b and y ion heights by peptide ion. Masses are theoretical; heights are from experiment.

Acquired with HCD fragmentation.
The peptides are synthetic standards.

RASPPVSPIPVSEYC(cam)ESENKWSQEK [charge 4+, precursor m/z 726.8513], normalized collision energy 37
147.113,102 y1;
206.619,255 b4++;
228.146,44 b2;
255.145,313 b5++;
276.155,128 y2;
304.679,19 b6++;
315.178,312 b3;
348.195,166 b7++;
396.722,283 b8++;
404.214,79 y3;
412.230,165 b4;
460.235,15 y7++;
491.246,380 y4;
509.283,33 b5;
568.273,15 y9++;
608.352,481 b6;
695.383,1000 b7;
712.809,74 y11++;
792.436,31 b8;
794.341,147 y12++;
805.420,103 y6;
858.862,29 y13++;
902.378,311 y14++;
905.520,272 b9;
919.463,132 y7;
951.912,68 y15++;
1000.439,301 y16++;
1048.506,54 y8;
1050.489,17 b19++;
1135.538,185 y9;
1264.580,107 y10;
1424.611,123 y11;
1587.674,76 y12;
1716.717,22 y13;
1803.749,58 y14

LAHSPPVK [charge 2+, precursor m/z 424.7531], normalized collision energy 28
147.113,358 y1;
185.128,134 b2;
322.187,157 b3;
332.692,1000 y6++;
368.211,397 y7++;
409.219,153 b4;
440.287,180 y4;
527.319,264 y5;
664.378,155 y6;
702.393,111 b7;
735.415,76 y7

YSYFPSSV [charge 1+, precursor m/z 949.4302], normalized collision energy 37
118.086,111 y1;
205.118,532 y2;
251.103,826 b2;
292.150,363 y3;
389.203,1000 y4;
414.166,74 b3;
536.271,129 y5

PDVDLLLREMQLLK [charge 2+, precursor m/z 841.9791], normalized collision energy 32
147.113,496 y1;
213.087,413 b2;
260.197,577 y2;
312.155,236 b3;
427.182,387 b4;
526.293,277 b9++;
540.266,209 b5;
628.892,168 y10++;
655.842,1000 b11++;
712.384,398 b12++;
735.939,512 y12++;
917.524,147 y7;
1030.608,134 y8;
1143.692,151 y9;
1182.619,282 b10;
1256.776,121 y10;
1310.677,463 b11;
1371.803,211 y11;
1423.761,387 b12;
1536.845,245 b13